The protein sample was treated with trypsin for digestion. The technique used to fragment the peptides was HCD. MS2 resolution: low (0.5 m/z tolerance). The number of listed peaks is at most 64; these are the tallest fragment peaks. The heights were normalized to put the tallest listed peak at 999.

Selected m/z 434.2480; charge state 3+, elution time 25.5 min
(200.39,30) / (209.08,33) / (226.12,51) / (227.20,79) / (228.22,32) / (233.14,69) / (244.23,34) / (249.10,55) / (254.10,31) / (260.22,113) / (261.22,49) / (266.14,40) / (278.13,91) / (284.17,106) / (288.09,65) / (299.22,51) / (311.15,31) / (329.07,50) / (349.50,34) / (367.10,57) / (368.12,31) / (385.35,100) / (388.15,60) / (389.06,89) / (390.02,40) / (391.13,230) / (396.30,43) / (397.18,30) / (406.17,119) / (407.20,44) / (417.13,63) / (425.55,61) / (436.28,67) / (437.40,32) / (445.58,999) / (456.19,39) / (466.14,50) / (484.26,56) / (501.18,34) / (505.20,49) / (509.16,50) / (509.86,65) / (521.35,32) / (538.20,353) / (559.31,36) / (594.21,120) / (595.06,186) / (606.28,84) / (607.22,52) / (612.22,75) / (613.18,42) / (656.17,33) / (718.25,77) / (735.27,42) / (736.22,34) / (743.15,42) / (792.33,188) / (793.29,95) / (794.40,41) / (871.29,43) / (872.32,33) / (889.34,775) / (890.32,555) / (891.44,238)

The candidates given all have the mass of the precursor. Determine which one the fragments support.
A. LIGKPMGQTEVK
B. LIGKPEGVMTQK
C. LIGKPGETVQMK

Answer: C

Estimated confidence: 99%
Assigned peaks: 227.20 is b2, 266.14 is b3-H2O, 278.13 is y2, 284.17 is b3, 389.06 is y3-NH3, 406.17 is y3, 407.20 is y3 isotope, 445.58 is y8++, 505.20 is y4, 538.20 is y10++, 594.21 is y11++, 606.28 is y5, 735.27 is y6, 792.33 is y7, 793.29 is y7 isotope, 889.34 is y8, 890.32 is y8 isotope